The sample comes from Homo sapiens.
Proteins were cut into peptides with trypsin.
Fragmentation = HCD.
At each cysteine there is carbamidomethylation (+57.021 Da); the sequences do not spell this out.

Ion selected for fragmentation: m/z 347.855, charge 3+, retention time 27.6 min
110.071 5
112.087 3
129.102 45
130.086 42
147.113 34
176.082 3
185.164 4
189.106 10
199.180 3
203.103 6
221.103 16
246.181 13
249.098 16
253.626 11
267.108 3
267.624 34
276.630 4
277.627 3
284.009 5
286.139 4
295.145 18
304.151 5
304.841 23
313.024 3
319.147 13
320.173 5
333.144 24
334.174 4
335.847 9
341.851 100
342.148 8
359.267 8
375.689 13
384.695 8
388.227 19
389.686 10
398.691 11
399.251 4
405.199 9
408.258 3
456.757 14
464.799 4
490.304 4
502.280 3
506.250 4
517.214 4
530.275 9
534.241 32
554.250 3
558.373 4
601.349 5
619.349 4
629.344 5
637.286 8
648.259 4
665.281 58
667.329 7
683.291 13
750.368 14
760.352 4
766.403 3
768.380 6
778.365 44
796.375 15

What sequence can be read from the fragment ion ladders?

The precursor is at m/z 347.855, its charge is 3+, and its neutral mass is 1040.543 Da.

y ladder from the C-terminus, baseline water + proton = 19.018:
y1 147.113: +128.095 = K
y2 246.181: +99.068 = V
y3 359.267: +113.086 = L/I
y4 490.304: +131.037 = M
y5 619.349: +129.045 = E
Gap from the last y ion to MH+: 422.20 = an unread stretch

Start at 1.007 (a proton) and follow the b series from the N-terminus:
b2 267.108: +266.101 = a gap that could be E + H
b ion 683.291: +416.183 = an unread stretch
b ion 796.375: +113.084 = L/I
Delta (MH+ - H2O - last b): 227.16 = a gap that could be K + V

Given the precursor mass, the b ion at 267.108 and the y ion at 619.349 break bonds that are 156.10 apart: R

Combined: (266.101 Da)REMLVK. These steps give only the mass of each gap. L stands for leucine or isoleucine, which have the same mass.

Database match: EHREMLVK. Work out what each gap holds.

EH weighs 266.102, for the gap of 266.101.
The peptide's calculated mass is 1040.544 Da.

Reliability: very strong, 99%
Explained peaks: [(147.11, "y1"), (246.18, "y2"), (359.27, "y3"), (490.30, "y4"), (619.35, "y5"), (388.23, "y6^2"), (456.76, "y7^2"), (304.84, "y7^3"), (267.11, "b2"), (276.63, "b4^2"), (683.29, "b5"), (342.15, "b5^2"), (796.38, "b6"), (398.69, "b6^2"), (129.10, "y1-H2O"), (130.09, "y1-NH3"), (249.10, "b2-H2O"), (405.20, "b3-H2O"), (203.10, "b3-H2O^2"), (534.24, "b4-H2O"), (267.62, "b4-H2O^2"), (665.28, "b5-H2O"), (333.14, "b5-H2O^2"), (778.37, "b6-H2O"), (389.69, "b6-H2O^2"), (768.38, "a6"), (341.85, "precursor-H2O^3"), (530.28, "int REML"), (554.25, "int HREM"), (110.07, "H immonium"), (112.09, "R-NH3 immonium")]